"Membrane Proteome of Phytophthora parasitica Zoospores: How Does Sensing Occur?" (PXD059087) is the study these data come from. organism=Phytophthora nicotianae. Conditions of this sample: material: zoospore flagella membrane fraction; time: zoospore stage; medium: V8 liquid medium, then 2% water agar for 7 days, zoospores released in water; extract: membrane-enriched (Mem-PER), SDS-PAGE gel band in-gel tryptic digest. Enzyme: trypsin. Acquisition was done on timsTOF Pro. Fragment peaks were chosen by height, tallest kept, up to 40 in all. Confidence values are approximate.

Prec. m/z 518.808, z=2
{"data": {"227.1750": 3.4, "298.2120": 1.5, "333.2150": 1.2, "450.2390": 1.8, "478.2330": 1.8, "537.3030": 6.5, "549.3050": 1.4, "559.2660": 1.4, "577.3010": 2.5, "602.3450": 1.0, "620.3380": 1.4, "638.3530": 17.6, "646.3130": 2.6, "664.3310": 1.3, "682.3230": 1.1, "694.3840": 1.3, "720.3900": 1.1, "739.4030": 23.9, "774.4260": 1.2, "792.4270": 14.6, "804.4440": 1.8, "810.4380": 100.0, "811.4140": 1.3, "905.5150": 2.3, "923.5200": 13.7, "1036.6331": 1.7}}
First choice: LIATTGFVSK [high, 99%]
Molecular formula: C48H81N11O14
Theoretical neutral mass: 1035.5964 Da
Share of listed intensity explained: 89%
Cleavages seen: 6 of 9
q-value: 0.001
Peptide ends: one end was not made by the enzyme
Stretches of unproven order: G6-F7, V8-K10
Interpreted peaks:
y8: 810.4380
y7: 739.4030
y6: 638.3530
y8-H2O: 792.4270
y9: 923.5200
y5: 537.3030
b2: 227.1750
y9-H2O: 905.5150
b3: 298.2120
y6-H2O: 620.3380
y3: 333.2150